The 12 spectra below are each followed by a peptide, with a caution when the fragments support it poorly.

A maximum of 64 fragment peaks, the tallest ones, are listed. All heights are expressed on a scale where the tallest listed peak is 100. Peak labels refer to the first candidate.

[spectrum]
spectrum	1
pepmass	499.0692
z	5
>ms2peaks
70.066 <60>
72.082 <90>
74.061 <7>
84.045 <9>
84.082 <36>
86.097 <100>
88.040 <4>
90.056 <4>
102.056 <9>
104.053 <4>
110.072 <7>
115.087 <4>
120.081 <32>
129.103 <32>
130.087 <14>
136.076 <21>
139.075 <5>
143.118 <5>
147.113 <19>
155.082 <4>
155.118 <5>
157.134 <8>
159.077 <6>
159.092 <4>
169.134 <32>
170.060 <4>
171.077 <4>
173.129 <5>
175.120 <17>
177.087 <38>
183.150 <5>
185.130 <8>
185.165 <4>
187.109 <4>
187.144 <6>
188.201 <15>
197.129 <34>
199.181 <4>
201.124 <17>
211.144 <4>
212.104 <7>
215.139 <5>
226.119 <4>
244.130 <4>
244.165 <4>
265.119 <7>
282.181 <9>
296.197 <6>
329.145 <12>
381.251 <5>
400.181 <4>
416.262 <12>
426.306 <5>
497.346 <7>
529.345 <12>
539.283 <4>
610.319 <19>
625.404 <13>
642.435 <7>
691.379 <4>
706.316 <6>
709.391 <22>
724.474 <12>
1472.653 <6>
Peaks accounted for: 147.113 y1, 74.061 y1++, 426.306 b4, 497.346 b5, 625.404 b7, 724.474 b8, 129.103 y1-H2O, 130.087 y1-NH3, 296.197 b3-NH3, 155.082 internal-PG, 157.134 internal-LA-CO, 159.077 internal-GT, 169.134 internal-VP-CO, 185.130 internal-LA, 197.129 internal-VP, 70.066 imm(P), 72.082 imm(V), 84.045 imm(E-H2O), 84.082 imm(K-NH3), 86.097 imm(L/I), 102.056 imm(E), 120.081 imm(F)
Assignment: KLAIAAGVPVVPGTEGAVETFEAVK, carrying a potassium ion in place of a proton (+37.956 Da) at an undetermined site [25%] or other [75%]

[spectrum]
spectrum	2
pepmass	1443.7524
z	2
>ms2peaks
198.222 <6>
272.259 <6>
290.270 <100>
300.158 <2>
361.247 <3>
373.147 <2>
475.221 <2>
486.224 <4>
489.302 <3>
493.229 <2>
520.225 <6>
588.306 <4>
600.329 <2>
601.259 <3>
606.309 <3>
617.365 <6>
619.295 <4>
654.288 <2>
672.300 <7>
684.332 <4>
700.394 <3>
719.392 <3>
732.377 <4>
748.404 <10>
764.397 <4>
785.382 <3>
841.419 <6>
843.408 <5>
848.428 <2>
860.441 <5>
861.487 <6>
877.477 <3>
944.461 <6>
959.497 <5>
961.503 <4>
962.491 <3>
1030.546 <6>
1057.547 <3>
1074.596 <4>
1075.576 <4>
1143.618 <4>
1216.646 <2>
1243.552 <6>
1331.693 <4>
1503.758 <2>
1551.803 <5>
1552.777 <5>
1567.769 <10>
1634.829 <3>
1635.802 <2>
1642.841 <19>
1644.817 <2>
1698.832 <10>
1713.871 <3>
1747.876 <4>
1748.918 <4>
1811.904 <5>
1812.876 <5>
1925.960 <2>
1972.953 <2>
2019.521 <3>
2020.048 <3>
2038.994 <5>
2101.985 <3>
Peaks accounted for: 361.247 y3, 489.302 y4, 617.365 y5, 748.404 y6, 861.487 y7, 1331.693 y11, 1551.803 y13, 1698.832 y14, 1811.904 y15, 2038.994 y17, 606.309 b5, 719.392 b6, 961.503 b8, 1074.596 b9, 600.329 y5-NH3, 1634.829 y14-CH4SO, 588.306 b5-H2O, 944.461 b8-NH3, 1057.547 b9-NH3, 493.229 internal-LYDT
Assignment: LLYDTLQNILM[Oxidation]GYDNQIIMQQTLK as its M+1 isotope [95%]
Modified residues: oxidation on M11
Protein: Biotin carboxylase (SMACR_09567, A0A8S8ZG96)

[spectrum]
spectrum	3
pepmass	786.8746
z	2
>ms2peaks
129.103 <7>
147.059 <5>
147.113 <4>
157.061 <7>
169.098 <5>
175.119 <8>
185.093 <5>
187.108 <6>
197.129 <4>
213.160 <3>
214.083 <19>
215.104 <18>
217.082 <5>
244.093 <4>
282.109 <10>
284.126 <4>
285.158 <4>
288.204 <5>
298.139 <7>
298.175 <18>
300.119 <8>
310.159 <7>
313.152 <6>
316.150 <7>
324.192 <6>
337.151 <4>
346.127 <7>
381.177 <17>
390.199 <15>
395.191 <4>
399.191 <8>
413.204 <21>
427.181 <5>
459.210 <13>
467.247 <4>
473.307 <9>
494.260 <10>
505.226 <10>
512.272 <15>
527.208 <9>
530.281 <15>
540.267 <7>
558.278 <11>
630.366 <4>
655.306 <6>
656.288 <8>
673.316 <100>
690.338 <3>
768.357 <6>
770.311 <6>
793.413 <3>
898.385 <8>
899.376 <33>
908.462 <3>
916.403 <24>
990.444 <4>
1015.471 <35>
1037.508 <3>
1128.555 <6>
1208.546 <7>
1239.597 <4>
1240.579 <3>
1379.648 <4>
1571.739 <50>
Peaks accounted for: 147.113 y1, 390.199 y3, 505.226 y4, 673.316 y6, 916.403 y8, 1015.471 y9, 1128.555 y10, 215.104 b2, 316.150 b3, 558.278 b5, 129.103 y1-H2O, 655.306 y6-H2O, 656.288 y6-NH3, 898.385 y8-H2O, 899.376 y8-NH3, 1239.597 y11-H2O, 1240.579 y11-NH3, 298.139 b3-H2O, 427.181 b4-H2O, 540.267 b5-H2O, 187.108 a2, 530.281 a5, 169.098 internal-PA, 213.160 internal-LV, 217.082 internal-DT, 244.093 internal-QD, 284.126 internal-DPA, 346.127 internal-DTT[Formyl], 459.210 internal-DTT[Formyl]L, 527.208 internal-PADNE
Assignment: VDTT[Formyl]LVQDPADNEK [90%]
Modified residues: formylation on T4
Protein: Uncharacterized protein (SMACR_01282, A0A8S8ZXI4)

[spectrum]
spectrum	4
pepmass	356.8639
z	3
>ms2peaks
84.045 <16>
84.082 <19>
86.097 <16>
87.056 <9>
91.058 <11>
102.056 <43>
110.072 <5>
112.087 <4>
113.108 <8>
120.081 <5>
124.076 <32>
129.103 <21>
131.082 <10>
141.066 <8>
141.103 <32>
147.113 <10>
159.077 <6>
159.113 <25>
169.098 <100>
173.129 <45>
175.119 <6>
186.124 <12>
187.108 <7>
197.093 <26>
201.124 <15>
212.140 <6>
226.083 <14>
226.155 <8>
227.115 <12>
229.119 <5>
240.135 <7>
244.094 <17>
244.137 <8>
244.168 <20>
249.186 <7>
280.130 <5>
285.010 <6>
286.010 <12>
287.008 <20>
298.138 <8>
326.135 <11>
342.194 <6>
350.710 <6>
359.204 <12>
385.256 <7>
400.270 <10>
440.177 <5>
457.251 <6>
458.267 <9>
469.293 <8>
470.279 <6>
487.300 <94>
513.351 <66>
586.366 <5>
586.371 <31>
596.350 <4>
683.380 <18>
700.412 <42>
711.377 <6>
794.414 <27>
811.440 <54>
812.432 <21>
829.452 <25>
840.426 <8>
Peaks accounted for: 147.113 y1, 244.168 y2, 400.270 y3, 487.300 y4, 586.366 y5, 700.412 y6, 350.710 y6++, 811.440 y7, 159.077 b2, 129.103 y1-H2O, 226.155 y2-H2O, 469.293 y4-H2O, 470.279 y4-NH3, 683.380 y6-NH3, 342.194 y6-NH3++, 794.414 y7-NH3, 141.066 b2-H2O, 240.135 b3-H2O, 131.082 a2, 280.130 internal-SVE[Dehydrated]-H2O, 298.138 internal-SVE[Dehydrated], 457.251 internal-NVSR, 84.082 imm(K-NH3), 87.056 imm(N), 112.087 imm(R-NH3)
Assignment: ASVE[Dehydrated]NVSRPK [80%] or AS[Dehydrated]VENVSRPK [5%] or other [15%]
Protein: Pyruvate carboxylase (SMACR_05967, A0A8S8ZUM7)

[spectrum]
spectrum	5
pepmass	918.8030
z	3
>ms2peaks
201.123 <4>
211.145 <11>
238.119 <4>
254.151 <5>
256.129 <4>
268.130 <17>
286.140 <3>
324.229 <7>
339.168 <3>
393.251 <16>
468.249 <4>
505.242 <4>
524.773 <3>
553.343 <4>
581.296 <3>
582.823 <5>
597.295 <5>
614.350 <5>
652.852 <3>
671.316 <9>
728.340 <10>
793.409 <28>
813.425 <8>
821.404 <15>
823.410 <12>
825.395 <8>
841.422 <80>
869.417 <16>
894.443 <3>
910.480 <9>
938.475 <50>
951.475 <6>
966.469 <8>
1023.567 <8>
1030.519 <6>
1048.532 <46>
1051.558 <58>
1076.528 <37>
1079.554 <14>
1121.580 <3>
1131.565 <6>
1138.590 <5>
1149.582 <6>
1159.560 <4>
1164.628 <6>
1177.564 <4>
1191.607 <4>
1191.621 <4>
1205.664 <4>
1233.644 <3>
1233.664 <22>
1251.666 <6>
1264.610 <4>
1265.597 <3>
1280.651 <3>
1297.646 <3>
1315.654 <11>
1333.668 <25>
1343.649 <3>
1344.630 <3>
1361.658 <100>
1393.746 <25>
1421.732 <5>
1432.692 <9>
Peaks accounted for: 468.249 y4, 597.295 y5, 793.409 y7, 894.443 y8, 951.475 y9, 1048.532 y10, 524.773 y10++, 1149.582 y11, 1264.610 y12, 1361.658 y13, 1432.692 y14, 671.316 b6, 728.340 b7, 841.422 b8, 938.475 b9, 1051.558 b10, 1164.628 b11, 582.823 b11++, 1251.666 b12, 1393.746 b14, 1079.554 b22++, 1030.519 y10-H2O, 1131.565 y11-H2O, 1343.649 y13-H2O, 1344.630 y13-NH3, 823.410 b8-H2O, 1233.664 b12-H2O, 652.852 b13-H2O++, 813.425 a8, 910.480 a9, 1023.567 a10, 201.123 internal-LS, 211.145 internal-LP, 238.119 internal-TPG-H2O, 256.129 internal-TPG, 324.229 internal-LPI, 581.296 internal-PGTPVE
Assignment: LGHSEFGLPILSAAPS[Formyl]TPGTPVESSFK [75%] or LGHSEFGLPILSAAPST[Formyl]PGTPVESSFK [15%]
Protein: Biotin carboxylase (SMACR_09567, A0A8S8ZG96)

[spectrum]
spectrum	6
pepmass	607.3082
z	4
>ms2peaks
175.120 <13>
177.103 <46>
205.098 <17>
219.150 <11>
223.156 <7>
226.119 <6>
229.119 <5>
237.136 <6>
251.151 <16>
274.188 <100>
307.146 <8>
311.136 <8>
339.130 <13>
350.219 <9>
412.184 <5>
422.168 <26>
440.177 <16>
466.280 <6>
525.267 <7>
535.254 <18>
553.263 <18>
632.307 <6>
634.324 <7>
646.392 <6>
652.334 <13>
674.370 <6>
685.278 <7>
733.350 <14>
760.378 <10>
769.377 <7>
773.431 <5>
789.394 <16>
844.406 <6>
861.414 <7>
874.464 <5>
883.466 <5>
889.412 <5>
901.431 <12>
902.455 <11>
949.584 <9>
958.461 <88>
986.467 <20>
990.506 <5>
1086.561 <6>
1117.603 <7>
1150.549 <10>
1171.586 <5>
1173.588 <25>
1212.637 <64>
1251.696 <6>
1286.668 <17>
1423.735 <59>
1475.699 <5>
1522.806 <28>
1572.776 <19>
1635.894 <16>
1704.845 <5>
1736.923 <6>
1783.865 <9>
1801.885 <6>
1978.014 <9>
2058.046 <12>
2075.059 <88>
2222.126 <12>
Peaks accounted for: 175.120 y1, 274.188 y2, 632.307 y5, 733.350 y6, 861.414 y7, 958.461 y8, 1086.561 y9, 1173.588 y10, 1286.668 y11, 1423.735 y12, 1522.806 y13, 1635.894 y14, 1736.923 y15, 1978.014 y18, 2075.059 y19, 2222.126 y20, 205.098 b2, 2058.046 y19-NH3, 177.103 a2, 223.156 internal-HL-CO, 226.119 internal-PQ, 237.136 internal-VH, 251.151 internal-HL, 339.130 internal-PD[Dehydrated]SG, 350.219 internal-LVH, 440.177 internal-PD[Dehydrated]SGT, 466.280 internal-HLSK, 553.263 internal-PD[Dehydrated]SGTL, 685.278 internal-PQTNED
Assignment: GFFPD[Dehydrated]SGTLVHLSKPQTNEDVR [60%] or GFFPDSGT[Dehydrated]LVHLSKPQTNEDVR [15%] or GFFPDS[Dehydrated]GTLVHLSKPQTNEDVR [10%] or other [15%]
Protein: Uncharacterized protein (SMACR_01282, A0A8S8ZXI4)

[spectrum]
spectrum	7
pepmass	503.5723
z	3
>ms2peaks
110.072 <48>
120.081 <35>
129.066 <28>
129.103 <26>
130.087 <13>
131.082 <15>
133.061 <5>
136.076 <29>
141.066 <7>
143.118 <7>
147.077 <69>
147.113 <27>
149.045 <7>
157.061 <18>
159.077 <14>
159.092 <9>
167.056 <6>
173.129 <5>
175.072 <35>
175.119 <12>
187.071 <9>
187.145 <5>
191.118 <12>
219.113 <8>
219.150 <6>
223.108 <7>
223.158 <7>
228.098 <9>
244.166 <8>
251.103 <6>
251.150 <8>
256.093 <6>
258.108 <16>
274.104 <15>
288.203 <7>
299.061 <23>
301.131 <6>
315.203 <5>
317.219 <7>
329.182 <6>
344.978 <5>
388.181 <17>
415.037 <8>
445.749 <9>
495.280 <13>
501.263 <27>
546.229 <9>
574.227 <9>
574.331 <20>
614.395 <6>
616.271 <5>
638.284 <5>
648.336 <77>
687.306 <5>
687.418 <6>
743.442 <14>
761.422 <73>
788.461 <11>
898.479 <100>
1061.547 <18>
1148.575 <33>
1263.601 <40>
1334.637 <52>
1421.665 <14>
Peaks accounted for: 147.113 y1, 388.181 y4, 501.263 y5, 648.336 y6, 761.422 y7, 898.479 y8, 1061.547 y9, 1148.575 y10, 1263.601 y11, 1334.637 y12, 1421.665 y13, 175.072 b2, 638.284 b12++, 129.103 y1-H2O, 130.087 y1-NH3, 157.061 b2-H2O, 228.098 b3-H2O, 147.077 a2, 131.082 internal-SA-CO, 141.066 internal-SA-H2O, 159.077 internal-SA, 187.071 internal-AD, 223.108 internal-SY-CO, 223.158 internal-HL-CO, 251.103 internal-SY, 251.150 internal-HL, 256.093 internal-SAD-H2O, 274.104 internal-SAD, 301.131 internal-YH, 110.072 imm(H), 120.081 imm(F), 136.076 imm(Y)
Assignment: SSADSYHLFIN[Ammonia-loss]GSK [70%] or other [30%]

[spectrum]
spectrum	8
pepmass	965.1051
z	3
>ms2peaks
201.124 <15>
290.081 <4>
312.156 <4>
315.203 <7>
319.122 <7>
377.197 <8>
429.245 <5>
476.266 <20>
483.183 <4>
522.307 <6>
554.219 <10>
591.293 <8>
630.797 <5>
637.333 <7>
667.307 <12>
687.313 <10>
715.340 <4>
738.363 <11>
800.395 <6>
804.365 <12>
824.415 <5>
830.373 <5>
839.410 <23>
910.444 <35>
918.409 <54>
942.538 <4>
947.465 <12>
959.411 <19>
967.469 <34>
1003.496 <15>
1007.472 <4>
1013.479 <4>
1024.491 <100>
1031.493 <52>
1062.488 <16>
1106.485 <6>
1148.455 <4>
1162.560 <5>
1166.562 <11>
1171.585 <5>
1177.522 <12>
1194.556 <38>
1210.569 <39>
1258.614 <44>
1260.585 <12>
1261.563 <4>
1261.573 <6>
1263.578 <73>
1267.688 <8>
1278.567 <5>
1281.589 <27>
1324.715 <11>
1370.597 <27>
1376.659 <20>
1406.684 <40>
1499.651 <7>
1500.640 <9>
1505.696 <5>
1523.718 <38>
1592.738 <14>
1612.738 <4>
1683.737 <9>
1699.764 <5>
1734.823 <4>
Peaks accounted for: 377.197 y3, 476.266 y4, 591.293 y5, 738.363 y6, 839.410 y7, 910.444 y8, 967.469 y9, 1024.491 y10, 1210.569 y11, 1370.597 y12, 1499.651 y13, 1612.738 y14, 1699.764 y15, 483.183 b4, 554.219 b5, 667.307 b6, 804.365 b7, 918.409 b8, 1031.493 b9, 1194.556 b10, 1281.589 b11, 1523.718 b13, 1683.737 b14, 1007.472 y10-NH3, 1013.479 b9-H2O, 1177.522 b10-NH3, 1263.578 b11-H2O, 1376.659 b12-H2O, 1505.696 b13-H2O, 1003.496 a9, 1166.562 a10, 201.124 internal-SL, 290.081 internal-EC[Carbamidomethyl]
Assignment: ETS[Formyl]HALHNLYSLEC[Carbamidomethyl]WGGATFDVAMR [35%] or [Formyl]-ETSHALHNLYSLEC[Carbamidomethyl]WGGATFDVAMR [30%] or ET[Formyl]SHALHNLYSLEC[Carbamidomethyl]WGGATFDVAMR [20%] or other [15%]
Protein: Pyruvate carboxylase (SMACR_05967, A0A8S8ZUM7)

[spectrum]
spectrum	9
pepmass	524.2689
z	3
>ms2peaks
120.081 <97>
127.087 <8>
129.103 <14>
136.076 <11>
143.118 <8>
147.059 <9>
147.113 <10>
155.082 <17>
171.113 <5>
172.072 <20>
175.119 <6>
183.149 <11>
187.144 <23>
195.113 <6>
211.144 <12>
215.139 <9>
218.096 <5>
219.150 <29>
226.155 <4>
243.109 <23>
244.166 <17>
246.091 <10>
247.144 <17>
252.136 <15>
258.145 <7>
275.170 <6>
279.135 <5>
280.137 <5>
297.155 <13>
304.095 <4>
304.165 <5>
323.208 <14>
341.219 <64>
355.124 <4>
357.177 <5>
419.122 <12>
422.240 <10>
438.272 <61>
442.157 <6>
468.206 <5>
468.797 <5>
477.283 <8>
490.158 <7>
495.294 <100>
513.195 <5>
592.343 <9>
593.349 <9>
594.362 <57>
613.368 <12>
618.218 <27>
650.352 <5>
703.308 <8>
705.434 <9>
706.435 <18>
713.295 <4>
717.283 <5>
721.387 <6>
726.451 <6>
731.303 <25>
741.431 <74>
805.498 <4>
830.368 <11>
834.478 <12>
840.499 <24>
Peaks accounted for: 147.113 y1, 244.166 y2, 341.219 y3, 171.113 y3++, 438.272 y4, 495.294 y5, 594.362 y6, 741.431 y7, 840.499 y8, 246.091 b2, 490.158 b4, 618.218 b6, 731.303 b7, 830.368 b8, 129.103 y1-H2O, 226.155 y2-H2O, 323.208 y3-H2O, 713.295 b7-H2O, 218.096 a2, 703.308 a7, 127.087 internal-GP-CO, 155.082 internal-GP, 195.113 internal-PP, 219.150 internal-VF-CO, 247.144 internal-VF, 252.136 internal-GPP, 304.095 internal-C[Propionamide]E, 304.165 internal-FVG, 357.177 internal-DAGI, 419.122 internal-C[Propionamide]ED, 120.081 imm(F)
Assignment: AC[Propionamide]EDAGIVFVGPPPK [70%] or other [30%]

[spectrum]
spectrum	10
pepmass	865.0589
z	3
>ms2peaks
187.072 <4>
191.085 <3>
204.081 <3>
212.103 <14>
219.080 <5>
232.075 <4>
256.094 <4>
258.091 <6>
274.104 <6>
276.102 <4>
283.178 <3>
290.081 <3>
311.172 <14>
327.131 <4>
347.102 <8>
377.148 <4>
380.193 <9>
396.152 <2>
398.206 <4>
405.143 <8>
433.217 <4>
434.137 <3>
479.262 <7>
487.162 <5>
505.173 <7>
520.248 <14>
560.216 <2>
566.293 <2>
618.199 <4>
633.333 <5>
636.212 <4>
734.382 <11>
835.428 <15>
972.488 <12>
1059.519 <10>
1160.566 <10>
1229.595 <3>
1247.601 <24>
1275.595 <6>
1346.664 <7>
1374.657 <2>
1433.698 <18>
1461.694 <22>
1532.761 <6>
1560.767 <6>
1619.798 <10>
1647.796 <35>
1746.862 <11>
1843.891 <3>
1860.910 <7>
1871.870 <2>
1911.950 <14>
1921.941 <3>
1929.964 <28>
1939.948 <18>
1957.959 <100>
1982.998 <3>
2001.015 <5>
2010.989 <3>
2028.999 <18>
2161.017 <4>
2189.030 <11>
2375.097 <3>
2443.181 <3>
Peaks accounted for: 433.217 y5, 520.248 y6, 633.333 y7, 734.382 y8, 835.428 y9, 972.488 y10, 1059.519 y11, 1160.566 y12, 1247.601 y13, 1346.664 y14, 1461.694 y15, 1560.767 y16, 1647.796 y17, 1746.862 y18, 1860.910 y19, 1957.959 y20, 2028.999 y21, 2189.030 y22, 2375.097 y24, 219.080 b2, 276.102 b3, 405.143 b4, 636.212 b6, 1229.595 y13-H2O, 1843.891 y19-NH3, 1939.948 y20-H2O, 2010.989 y21-H2O, 258.091 b3-H2O, 618.199 b6-H2O, 191.085 a2, 377.148 a4, 187.072 internal-GE, 204.081 internal-C[Carbamidomethyl]A-CO, 212.103 internal-PN, 232.075 internal-C[Carbamidomethyl]A, 256.094 internal-SGE-H2O, 274.104 internal-SGE, 290.081 internal-EC[Carbamidomethyl], 311.172 internal-PNV, 347.102 internal-GEC[Carbamidomethyl], 398.206 internal-PNVS, 434.137 internal-SGEC[Carbamidomethyl]
Assignment: MSGEC[Carbamidomethyl]APNVSVS[Formyl]VSTSHTTISGGGSR [50%] or MSGEC[Carbamidomethyl]APNVS[Formyl]VSVSTSHTTISGGGSR [30%] or other [20%]
Protein: Keratin, type II cytoskeletal 1 (KRT1, P04264)

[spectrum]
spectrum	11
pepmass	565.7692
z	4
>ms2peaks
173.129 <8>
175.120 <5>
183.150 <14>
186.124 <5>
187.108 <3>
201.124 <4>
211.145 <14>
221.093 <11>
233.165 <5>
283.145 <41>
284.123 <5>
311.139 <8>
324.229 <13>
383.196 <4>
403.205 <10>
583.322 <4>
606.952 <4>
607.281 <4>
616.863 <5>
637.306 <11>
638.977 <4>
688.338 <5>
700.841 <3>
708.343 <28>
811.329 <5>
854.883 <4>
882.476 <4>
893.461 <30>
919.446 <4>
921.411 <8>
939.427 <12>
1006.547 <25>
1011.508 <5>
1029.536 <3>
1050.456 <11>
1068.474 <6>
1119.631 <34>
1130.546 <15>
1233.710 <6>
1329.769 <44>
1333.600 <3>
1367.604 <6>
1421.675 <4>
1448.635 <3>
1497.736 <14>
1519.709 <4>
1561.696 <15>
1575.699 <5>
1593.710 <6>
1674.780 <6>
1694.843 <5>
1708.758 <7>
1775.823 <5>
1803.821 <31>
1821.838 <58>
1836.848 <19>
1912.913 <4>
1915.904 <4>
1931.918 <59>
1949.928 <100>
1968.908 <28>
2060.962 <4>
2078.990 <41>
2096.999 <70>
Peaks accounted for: 1068.474 y8, 1367.604 y11, 1593.710 y13, 1836.848 y15, 1949.928 y16, 2096.999 y17, 311.139 b2, 893.461 b7, 1006.547 b8, 1050.456 y8-H2O, 1575.699 y13-H2O, 1931.918 y16-H2O, 2078.990 y17-H2O, 283.145 a2, 173.129 internal-LS-CO, 201.124 internal-LS
Assignment: YFLSRPEIGEEFHVELEK plus a calcium ion in place of two protons (+37.947 Da), site not determined [40%] or other [60%]

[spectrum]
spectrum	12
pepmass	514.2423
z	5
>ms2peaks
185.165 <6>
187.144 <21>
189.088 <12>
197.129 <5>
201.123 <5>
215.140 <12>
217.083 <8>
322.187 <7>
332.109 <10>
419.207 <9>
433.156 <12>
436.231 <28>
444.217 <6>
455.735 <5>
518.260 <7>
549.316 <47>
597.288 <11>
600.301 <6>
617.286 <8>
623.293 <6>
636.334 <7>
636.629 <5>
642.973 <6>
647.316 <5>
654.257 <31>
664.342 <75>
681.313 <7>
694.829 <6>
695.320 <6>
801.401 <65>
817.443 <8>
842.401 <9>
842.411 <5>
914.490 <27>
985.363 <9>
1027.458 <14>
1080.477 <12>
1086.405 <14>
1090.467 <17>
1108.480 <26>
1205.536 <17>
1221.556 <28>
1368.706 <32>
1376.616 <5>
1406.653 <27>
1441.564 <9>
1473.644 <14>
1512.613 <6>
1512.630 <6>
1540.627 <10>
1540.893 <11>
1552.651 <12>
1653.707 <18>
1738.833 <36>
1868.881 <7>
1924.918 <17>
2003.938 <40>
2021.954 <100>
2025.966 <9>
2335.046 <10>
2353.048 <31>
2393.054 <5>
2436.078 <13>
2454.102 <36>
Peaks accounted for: 322.187 y2, 436.231 y3, 549.316 y4, 664.342 y5, 801.401 y6, 914.490 y7, 636.334 y11++, 1368.706 y12, 623.293 y16+++, 1924.918 y17, 2021.954 y18, 2353.048 y21, 2454.102 y22, 215.140 b2, 1653.707 b16, 2393.054 b22, 419.207 y3-NH3, 647.316 y5-NH3, 2003.938 y18-H2O, 2335.046 y21-H2O, 2436.078 y22-H2O, 197.129 b2-H2O, 187.144 a2, 189.088 internal-TS, 217.083 internal-SE, 332.109 internal-SED, 433.156 internal-TSED, 654.257 internal-PGE[Cation:Ca]GFK
Assignment: ITSEDPGEGFKPSNGVLHDLNFR plus a calcium ion in place of two protons (+37.947 Da), site not determined [90%]
Protein: Biotin carboxylase (SMACR_09567, A0A8S8ZG96)

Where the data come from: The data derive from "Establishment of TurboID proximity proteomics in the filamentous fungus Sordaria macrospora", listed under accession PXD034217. Species: Sordaria macrospora. Mycelium ground in liquid nitrogen, lysed, SDS-denatured; biotinylated proteins enriched on Strep-Tactin Sepharose, short SDS-PAGE, in-gel trypsin digest, C18 StageTips; nanoLC C18 50 cm, Q Exactive HF, HCD, label-free quantification (MaxQuant). Proteins were digested with trypsin. The measurements were made on Q Exactive HF. Multiply charged fragments may be listed at their singly charged m/z, since the data were charge-deconvoluted.